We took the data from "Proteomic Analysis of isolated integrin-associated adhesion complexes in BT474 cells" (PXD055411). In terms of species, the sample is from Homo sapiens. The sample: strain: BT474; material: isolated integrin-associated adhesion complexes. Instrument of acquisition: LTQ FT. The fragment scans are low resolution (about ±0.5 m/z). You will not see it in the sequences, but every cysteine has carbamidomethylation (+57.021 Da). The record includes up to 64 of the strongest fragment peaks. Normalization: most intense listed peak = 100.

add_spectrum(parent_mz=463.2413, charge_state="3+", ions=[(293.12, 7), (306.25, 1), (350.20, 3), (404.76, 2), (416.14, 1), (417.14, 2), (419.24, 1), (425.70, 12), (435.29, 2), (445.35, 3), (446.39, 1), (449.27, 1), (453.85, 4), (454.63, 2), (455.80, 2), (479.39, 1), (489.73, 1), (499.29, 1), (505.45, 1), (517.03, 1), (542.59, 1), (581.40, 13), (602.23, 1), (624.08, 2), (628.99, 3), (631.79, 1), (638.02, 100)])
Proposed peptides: unidentified
Observed mass: 1386.702 Da